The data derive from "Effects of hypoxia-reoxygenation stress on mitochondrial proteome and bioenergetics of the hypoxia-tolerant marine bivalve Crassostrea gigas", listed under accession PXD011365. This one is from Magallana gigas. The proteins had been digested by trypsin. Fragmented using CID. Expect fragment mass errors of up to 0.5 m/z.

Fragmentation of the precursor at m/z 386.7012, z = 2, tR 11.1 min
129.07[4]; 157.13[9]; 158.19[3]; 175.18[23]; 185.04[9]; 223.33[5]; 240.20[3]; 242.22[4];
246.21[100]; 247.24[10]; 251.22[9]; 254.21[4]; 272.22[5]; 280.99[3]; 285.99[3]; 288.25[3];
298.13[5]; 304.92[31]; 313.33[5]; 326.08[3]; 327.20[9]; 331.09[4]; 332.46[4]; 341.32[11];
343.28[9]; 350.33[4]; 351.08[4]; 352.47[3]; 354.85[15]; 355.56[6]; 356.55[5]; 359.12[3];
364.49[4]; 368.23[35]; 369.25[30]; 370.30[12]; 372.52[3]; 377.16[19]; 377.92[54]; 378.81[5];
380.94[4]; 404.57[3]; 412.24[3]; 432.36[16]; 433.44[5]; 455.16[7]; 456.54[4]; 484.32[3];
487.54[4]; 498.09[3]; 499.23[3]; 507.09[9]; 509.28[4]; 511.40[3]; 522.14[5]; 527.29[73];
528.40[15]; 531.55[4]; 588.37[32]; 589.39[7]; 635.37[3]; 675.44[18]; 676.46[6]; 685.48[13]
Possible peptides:
  PSGVADAR [firm]
Modifications: none; Molecular formula: C31H53N11O12; Precursor error: +0.4 ppm; Share of listed intensity explained: 55%
Explained peaks: a2 or y1-H2O (157.13), y1 (175.18), b2 (185.04), b3 (242.22), y2 (246.21), b4 (341.32), y3-H2O (343.28), p-H2O(2+) (377.92), b5 (412.24), y4 (432.36), y4 13C (433.44), b6-H2O (509.28), b6 (527.29), b6 13C (528.40), y6 (588.37), y6 13C (589.39), y7 (675.44), y7 13C (676.46)